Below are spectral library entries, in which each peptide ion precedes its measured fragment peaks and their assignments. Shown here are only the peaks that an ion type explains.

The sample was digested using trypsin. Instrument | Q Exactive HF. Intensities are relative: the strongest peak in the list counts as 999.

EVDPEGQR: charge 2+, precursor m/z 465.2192
mz: 175.118 height: 609 id: y1+
mz: 360.197 height: 412 id: y3+
mz: 489.242 height: 478 id: y4+
mz: 586.291 height: 999 id: y5+
ID confidence: secure

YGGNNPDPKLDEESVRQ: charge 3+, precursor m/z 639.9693
mz: 136.076 height: 999 id: immonium Y
mz: 147.075 height: 86 id: y1+
mz: 221.093 height: 181 id: b2+
mz: 489.280 height: 150 id: y4+
mz: 618.319 height: 140 id: y5+
mz: 747.362 height: 181 id: y6+
mz: 862.390 height: 272 id: y7+
mz: 975.473 height: 256 id: y8+
mz: 1200.615 height: 210 id: y10+
ID confidence: secure

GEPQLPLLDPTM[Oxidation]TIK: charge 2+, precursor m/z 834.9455
mz: 129.102 height: 105 id: y1-H2O+
mz: 147.114 height: 88 id: y1+
mz: 159.076 height: 313 id: a2+
mz: 187.071 height: 258 id: b2+
mz: 284.124 height: 132 id: b3+
mz: 324.228 height: 153 id: internal LPL
mz: 339.202 height: 861 id: internal PQL
mz: 412.182 height: 192 id: b4+
mz: 447.194 height: 117 id: internal PTM[Oxidation]T
mz: 497.273 height: 155 id: a5+
mz: 508.283 height: 250 id: y4+
mz: 525.268 height: 305 id: b5+
mz: 642.382 height: 951 id: y6-CH4SO+
mz: 688.367 height: 158 id: y6-H2O+
mz: 706.380 height: 999 id: y6+
mz: 757.409 height: 128 id: y7-CH4SO+
mz: 821.415 height: 226 id: y7+
mz: 934.501 height: 148 id: y8+
mz: 1080.631 height: 789 id: y10-CH4SO+
mz: 1144.633 height: 649 id: y10+
mz: 1193.720 height: 104 id: y11-CH4SO+
mz: 1257.734 height: 72 id: y11+
ID confidence: secure